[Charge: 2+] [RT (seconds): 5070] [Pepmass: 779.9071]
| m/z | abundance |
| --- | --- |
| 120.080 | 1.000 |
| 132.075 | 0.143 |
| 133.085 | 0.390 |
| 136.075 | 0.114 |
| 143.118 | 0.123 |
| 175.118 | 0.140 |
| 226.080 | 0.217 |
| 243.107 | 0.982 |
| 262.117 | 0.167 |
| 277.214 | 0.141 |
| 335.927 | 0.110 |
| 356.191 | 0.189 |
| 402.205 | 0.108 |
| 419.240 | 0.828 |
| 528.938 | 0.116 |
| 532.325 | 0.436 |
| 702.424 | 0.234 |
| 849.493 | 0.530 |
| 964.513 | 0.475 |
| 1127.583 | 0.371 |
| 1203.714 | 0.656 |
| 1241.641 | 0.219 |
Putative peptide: GLFNYDFGLLPFR
How sure: very strong
PTMs: none; Molecular formula: C77H107N17O18; Calculated monoisotopic mass: 1557.7980 Da; Cleavages seen: 8 of 12; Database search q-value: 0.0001; Taxon: Saccharomyces cerevisiae; Precursor neutral mass: 1557.800 Da
Assigned peaks:
* 175.118 = y1
* 419.240 = y3
* 532.325 = y4
* 702.424 = y6
* 849.493 = y7
* 964.513 = y8
* 1127.583 = y9
* 1241.641 = y10
* 143.118 = a2
* 262.117 = int(FN)
* 120.080 = imm(F)
* 136.075 = imm(Y)

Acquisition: Derived from Saccharomyces cerevisiae. Experimental condition: strain: BY4741; material: cells; genotype: ARD1-protein A tagged; treatment: bait Ard1p (NatA); extract: IgG affinity purification of translating ribosomes (sel-TRAP). Enzyme used for proteolysis: trypsin. The instrument was Q Exactive, and the fragmentation method was HCD.